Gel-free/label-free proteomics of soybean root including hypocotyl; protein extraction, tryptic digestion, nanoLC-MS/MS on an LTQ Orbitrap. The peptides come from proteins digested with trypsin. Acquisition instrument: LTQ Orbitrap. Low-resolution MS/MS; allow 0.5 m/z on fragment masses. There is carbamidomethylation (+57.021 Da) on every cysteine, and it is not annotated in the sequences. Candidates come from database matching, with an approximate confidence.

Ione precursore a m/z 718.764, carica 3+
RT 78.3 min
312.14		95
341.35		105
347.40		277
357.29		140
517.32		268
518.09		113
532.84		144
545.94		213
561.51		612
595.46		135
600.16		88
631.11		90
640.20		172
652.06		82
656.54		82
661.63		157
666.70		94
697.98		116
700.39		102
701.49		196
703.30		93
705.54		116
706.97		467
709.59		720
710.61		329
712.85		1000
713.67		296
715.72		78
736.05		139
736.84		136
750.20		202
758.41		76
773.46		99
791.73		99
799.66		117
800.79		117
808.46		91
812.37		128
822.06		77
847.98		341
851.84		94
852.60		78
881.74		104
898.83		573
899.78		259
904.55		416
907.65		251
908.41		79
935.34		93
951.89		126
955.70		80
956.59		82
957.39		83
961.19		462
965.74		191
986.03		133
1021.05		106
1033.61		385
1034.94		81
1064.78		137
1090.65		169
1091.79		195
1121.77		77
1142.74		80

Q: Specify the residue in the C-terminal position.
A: Residue: lysine (K).

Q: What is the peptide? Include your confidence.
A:
1) ALGVDTVPVLVGPVTYLLLSK, 99%

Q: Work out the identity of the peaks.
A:
341.35	b4
347.40	y3
532.84	b11++
545.94	y10++
561.51	b12++
595.46	y11++
652.06	y12++
656.54	b7
712.85	precursor-H2O+++
750.20	y14++
791.73	b16++
799.66	y15++
847.98	b17++
898.83	y17-H2O++
904.55	b18++
907.65	y17++
957.39	y18++
961.19	b19++
965.74	b10
986.03	y19++
1033.61	y9
1064.78	b11
1090.65	y10
1121.77	b12

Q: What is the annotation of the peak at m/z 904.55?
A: mz=904.55; ion=b18++; description=the first 18 residues (ALGVDTVPVLVGPVTYLL), charge 2+

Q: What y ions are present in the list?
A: y3, y9, y10, y11, y12, y14, y15, y17, y18 and y19.

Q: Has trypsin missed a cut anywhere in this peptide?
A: No.

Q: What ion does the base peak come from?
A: Peak m/z 712.85 -> precursor-H2O+++: the whole peptide after loss of water.